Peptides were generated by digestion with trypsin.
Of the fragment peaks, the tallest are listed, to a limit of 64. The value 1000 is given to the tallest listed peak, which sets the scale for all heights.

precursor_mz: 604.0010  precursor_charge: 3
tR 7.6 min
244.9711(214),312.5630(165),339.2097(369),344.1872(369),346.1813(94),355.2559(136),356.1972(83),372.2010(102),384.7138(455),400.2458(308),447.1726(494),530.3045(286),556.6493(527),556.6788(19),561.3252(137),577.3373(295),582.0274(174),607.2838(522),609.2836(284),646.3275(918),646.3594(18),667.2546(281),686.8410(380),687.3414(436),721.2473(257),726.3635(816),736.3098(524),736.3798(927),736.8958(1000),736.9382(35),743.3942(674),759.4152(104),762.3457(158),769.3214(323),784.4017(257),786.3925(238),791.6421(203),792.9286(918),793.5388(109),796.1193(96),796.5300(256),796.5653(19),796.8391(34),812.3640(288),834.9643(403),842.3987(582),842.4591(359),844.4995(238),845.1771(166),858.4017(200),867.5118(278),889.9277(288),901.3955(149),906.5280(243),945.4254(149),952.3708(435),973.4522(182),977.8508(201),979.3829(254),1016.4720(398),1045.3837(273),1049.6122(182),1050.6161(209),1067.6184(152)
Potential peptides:
- KPLVGSVLASDPDEARR - 0.99
Modifications: none
Monoisotopic mass: 1808.9745 Da
Mass error: +3.7 ppm
Measured neutral mass: 1808.981 Da
Residues whose order the peaks leave open: K1-P2, G5-L8, D13-R17
Peak assignments:
244.9711(214) none,312.5630(165) none,339.2097(369) none,344.1872(369) none,346.1813(94) none,355.2559(136) none,356.1972(83) none,372.2010(102) none,384.7138(455) none,400.2458(308) none,447.1726(494) none,530.3045(286) none,556.6493(527) none,556.6788(19) none,561.3252(137) none,577.3373(295) none,582.0274(174) none,607.2838(522) none,609.2836(284) none,646.3275(918) y5,646.3594(18) none,667.2546(281) none,686.8410(380) y13++,687.3414(436) y13++ iso1,721.2473(257) none,726.3635(816) y6-NH3,736.3098(524) none,736.3798(927) y14++,736.8958(1000) none,736.9382(35) none,743.3942(674) y6,759.4152(104) none,762.3457(158) none,769.3214(323) none,784.4017(257) y15-NH3++,786.3925(238) none,791.6421(203) none,792.9286(918) y15++,793.5388(109) none,796.1193(96) none,796.5300(256) none,796.5653(19) none,796.8391(34) none,812.3640(288) none,834.9643(403) none,842.3987(582) none,842.4591(359) none,844.4995(238) none,845.1771(166) none,858.4017(200) y7,867.5118(278) none,889.9277(288) none,901.3955(149) none,906.5280(243) none,945.4254(149) y8,952.3708(435) none,973.4522(182) none,977.8508(201) none,979.3829(254) none,1016.4720(398) y9,1045.3837(273) none,1049.6122(182) b11-H2O,1050.6161(209) b11-H2O iso1,1067.6184(152) b11